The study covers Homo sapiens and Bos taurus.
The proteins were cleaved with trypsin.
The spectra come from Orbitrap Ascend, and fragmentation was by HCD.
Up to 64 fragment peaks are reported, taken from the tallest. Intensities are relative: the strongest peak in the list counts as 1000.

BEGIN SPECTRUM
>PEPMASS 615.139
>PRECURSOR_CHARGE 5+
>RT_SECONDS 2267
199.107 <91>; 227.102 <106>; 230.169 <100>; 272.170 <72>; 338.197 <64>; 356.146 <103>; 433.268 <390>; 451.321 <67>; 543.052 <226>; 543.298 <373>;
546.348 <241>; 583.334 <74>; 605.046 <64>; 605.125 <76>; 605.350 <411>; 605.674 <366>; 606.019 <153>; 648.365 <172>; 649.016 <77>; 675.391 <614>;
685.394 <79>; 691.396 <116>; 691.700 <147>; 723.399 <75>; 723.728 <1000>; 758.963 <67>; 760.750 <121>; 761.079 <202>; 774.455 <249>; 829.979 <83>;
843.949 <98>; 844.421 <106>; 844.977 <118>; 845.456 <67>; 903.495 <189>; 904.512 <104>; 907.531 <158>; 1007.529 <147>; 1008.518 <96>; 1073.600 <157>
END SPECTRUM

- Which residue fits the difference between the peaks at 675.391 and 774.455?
  Observed difference: 99.064. Matching residue: valine (V). Residue mass: 99.068.

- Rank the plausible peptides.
  1. (+304.21)-QLEVEPEEPEAENK(+304.21)HK(+304.21)PR, probability 99%

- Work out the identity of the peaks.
  199.107 internal EP-CO, 227.102 internal EP, 272.170 y2, 433.268 b1, 546.348 b2, 605.350 y10+++, 648.365 y11+++, 675.391 b3, 691.396 y12+++, 723.728 y13+++, 758.963 y7++, 774.455 b4, 903.495 b5, 907.531 y10++

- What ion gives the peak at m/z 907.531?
  The identity of the m/z 907.531 peak is y10++: the last 10 residues (PEAENKHKPR), charge 2+.

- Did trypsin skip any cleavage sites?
  1 missed: after K14.